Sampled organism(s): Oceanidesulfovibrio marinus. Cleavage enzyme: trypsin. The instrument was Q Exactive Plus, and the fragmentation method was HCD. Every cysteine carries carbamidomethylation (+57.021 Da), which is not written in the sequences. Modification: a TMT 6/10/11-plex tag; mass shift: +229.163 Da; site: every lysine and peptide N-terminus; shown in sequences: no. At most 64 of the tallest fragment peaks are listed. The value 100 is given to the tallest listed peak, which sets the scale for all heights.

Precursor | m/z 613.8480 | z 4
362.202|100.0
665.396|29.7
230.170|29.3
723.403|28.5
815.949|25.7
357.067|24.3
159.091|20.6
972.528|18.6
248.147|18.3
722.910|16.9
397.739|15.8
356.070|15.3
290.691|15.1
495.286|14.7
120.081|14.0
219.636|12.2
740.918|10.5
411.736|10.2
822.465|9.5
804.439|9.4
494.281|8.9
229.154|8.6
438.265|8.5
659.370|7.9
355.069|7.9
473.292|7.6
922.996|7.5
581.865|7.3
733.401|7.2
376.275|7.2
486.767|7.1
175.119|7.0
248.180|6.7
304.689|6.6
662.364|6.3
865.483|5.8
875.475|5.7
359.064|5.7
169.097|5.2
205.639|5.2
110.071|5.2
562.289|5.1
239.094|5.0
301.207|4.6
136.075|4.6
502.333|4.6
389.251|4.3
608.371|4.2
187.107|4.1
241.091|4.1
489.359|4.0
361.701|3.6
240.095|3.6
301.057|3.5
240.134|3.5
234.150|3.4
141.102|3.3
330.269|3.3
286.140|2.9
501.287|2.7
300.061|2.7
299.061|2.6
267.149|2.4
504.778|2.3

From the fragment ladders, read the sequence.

The 4+ precursor ion, m/z 613.8480, has neutral mass 2451.363 Da.

The y series is read from the C-terminus and starts from water plus a proton (19.018):
y1 175.119: +156.101 = R
y3 389.251: +214.132 = tentatively L/I + T, order unknown
y4 502.333: +113.082 = L/I
y5 662.364: +160.031 = C(+57.02)
y6 733.401: +71.037 = A
y7 804.439: +71.038 = A
y8 875.475: +71.036 = A
y9 972.528: +97.053 = P
Final y -> MH+: 1479.84 = a stretch that the mass alone does not identify

b ions: N-terminus first, starting mass one proton (1.007):
b1 301.207: +300.200 = A with the terminal +229.16
b2 438.265: +137.058 = H
b3 495.286: +57.021 = G
b4 608.371: +113.085 = L/I
b5 723.403: +115.032 = D
b6 822.465: +99.062 = V

Given the precursor mass, the b ion at 822.465 and the y ion at 972.528 break bonds that are 658.38 apart: a stretch that the mass alone does not identify

Partial sequence: AHGLDV<658.38>PAAACL<214.132>R. L = Leu or Ile.

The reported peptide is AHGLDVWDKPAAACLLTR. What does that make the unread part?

658.38 = WDK(tmt) (calculated 658.364)
214.132 = LT (calculated 214.132)
Peptide mass: 2451.346 Da (calculated).

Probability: 90%
Fragment ions:
| m/z | ion |
|---|---|
| 110.07 | immonium H |
| 141.10 | int PA-CO |
| 159.09 | immonium W |
| 169.10 | int PA |
| 175.12 | y1 |
| 219.64 | b2++ |
| 230.17 | intact tag |
| 240.13 | int PAA |
| 248.15 | b3++ |
| 286.14 | int GLD |
| 301.21 | b1 |
| 304.69 | b4++ |
| 362.20 | b5++ |
| 389.25 | y3 |
| 411.74 | b6++ |
| 438.27 | b2 |
| 473.29 | int DK |
| 486.77 | y9++ |
| 494.28 | b9+++ |
| 495.29 | b3 |
| 502.33 | y4 |
| 504.78 | b7++ |
| 562.29 | b8++ |
| 608.37 | b4 |
| 659.37 | int WDK |
| 662.36 | y5 |
| 665.40 | y10++ |
| 722.91 | y11++ |
| 723.40 | b5 |
| 733.40 | y6 |
| 740.92 | b9++ |
| 804.44 | y7 |
| 815.95 | y12++ |
| 822.47 | b6 |
| 865.48 | y13++ |
| 875.48 | y8 |
| 923.00 | y14++ |
| 972.53 | y9 |